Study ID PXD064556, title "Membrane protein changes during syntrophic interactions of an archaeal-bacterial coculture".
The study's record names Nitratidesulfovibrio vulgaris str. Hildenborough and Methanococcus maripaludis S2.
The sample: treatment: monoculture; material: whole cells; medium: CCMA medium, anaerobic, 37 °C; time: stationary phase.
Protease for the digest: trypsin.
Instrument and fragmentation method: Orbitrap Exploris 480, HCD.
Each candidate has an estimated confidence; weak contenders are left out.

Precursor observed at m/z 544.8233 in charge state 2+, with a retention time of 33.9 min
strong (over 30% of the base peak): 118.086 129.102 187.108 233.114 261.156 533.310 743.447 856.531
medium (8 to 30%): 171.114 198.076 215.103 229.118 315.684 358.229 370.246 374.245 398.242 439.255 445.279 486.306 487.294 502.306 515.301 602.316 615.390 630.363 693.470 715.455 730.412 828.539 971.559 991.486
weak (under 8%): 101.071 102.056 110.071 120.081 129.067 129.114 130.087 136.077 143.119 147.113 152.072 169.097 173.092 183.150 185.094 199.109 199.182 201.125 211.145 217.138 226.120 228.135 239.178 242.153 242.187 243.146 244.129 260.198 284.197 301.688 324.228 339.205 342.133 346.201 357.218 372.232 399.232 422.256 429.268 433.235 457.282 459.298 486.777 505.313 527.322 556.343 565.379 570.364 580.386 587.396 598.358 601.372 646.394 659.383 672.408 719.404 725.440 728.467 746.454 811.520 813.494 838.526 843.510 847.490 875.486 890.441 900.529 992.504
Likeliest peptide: AGIKYPLIDV
Certainty: 99%
Matched intensity: 57%; Protein match: Tetrahydromethanopterin S-methyltransferase subunit H (mtrH, Q6LWY7); Taxon: Methanococcus maripaludis
Interpreted peaks:
ion	m/z
a2	101.071
y1	118.086
b2	129.067
imm Y	136.077
internal GI-CO	143.119
internal GI	171.114
internal PL-CO	183.150
internal ID-CO	201.125
internal PL	211.145
y2-H2O	215.103
internal ID	229.118
y2	233.114
b3	242.153
internal IK	242.187
b6^2	315.684
internal PLI	324.228
y3	346.201
b4	370.246
b7^2	372.232
internal PLID	439.255
internal YPLI	487.294
internal IKYP	502.306
a5	505.313
b5-H2O	515.301
b5	533.310
y5	556.343
b6	630.363
a7	715.455
y6	719.404
b7-H2O	725.440
b7	743.447
a8	828.539
b8-H2O	838.526
y7	847.490
b8	856.531
b9	971.559